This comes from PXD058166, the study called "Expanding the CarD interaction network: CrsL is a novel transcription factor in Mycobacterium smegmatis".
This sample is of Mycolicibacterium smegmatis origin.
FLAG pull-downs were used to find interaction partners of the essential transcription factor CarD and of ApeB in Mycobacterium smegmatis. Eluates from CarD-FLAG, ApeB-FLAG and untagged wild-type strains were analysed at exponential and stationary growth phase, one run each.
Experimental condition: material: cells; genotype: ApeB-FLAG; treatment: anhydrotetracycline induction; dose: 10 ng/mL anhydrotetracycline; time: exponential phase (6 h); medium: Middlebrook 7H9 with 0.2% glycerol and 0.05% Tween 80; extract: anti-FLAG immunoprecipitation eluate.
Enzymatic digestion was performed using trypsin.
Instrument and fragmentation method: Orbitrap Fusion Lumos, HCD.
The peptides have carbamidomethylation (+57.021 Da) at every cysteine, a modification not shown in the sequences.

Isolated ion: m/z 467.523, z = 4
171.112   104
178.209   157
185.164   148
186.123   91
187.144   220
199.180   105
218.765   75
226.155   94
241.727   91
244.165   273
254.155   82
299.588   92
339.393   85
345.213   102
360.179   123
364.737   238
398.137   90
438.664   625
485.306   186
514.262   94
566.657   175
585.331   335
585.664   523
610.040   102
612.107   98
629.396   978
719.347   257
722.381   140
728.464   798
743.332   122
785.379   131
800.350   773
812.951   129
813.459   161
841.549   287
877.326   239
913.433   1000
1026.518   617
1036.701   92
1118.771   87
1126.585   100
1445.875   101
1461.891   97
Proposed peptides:
1. IGAEVRDGDILVGKVTPK (prob. 0.99)
Elemental formula: C82H143N23O26; Monoisotopic mass: 1866.0575 Da; Explained intensity: 54%; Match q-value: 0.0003; Protein match: DNA-directed RNA polymerase subunit beta (rpoB, P60281); Location: 783-800; Organism: Mycolicibacterium smegmatis
Ions assigned: {"b9": 913.433, "y6": 629.396, "y7": 728.464, "b10": 1026.518, "y17^3+ isotope": 585.664, "y17^3+": 585.331, "y8": 841.549, "y2": 244.165, "y7^2+": 364.737, "y15^2+": 813.459, "b2": 171.112, "y3": 345.213, "y2-18": 226.155, "int. GK": 186.123}